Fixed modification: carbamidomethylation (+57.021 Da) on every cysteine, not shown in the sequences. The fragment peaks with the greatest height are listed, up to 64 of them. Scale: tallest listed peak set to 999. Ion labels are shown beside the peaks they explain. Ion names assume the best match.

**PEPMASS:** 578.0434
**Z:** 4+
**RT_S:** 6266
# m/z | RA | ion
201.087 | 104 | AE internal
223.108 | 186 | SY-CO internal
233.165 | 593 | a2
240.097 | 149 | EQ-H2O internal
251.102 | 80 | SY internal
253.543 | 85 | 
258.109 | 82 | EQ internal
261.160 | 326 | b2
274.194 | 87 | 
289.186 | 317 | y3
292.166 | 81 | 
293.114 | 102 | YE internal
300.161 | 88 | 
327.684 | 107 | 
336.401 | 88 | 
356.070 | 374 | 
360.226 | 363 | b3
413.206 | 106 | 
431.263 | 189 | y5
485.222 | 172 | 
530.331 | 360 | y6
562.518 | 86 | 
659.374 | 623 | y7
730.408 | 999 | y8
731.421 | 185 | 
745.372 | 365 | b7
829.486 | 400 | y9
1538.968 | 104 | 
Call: FIVGPCAVESYEQVAEVAAAAK
Confidence in the match: highly likely, 90%
Mods: only the fixed ones
Mass error: +1.5 ppm
Explained intensity: 77%
Bonds covered: 9 of 21
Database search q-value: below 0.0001
Taxon: Bacillus subtilis
Neutral mass: 2308.144 Da

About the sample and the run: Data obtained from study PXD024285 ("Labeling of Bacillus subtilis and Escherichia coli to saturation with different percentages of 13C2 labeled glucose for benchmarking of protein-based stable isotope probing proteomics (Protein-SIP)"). Species listed for the study: Escherichia coli and Bacillus subtilis subsp. subtilis 6051-HGW. Benchmark for protein-based stable isotope probing: Escherichia coli and Bacillus subtilis pure cultures were grown to saturation labeling with glucose in which 0 to 10% was replaced by single-carbon labeled 13C2 glucose (eight levels, triplicate cultures). Proteomes were measured to test algorithms estimating 13C content of peptides. The sample: strain: ATCC 6051; material: cells; medium: Bacillus minimal medium with glucose; treatment: glucose-2-13C labeling; dose: 0% 13C2 glucose (natural abundance). Protease: trypsin. Which instrument and fragmentation? Q Exactive Plus and HCD.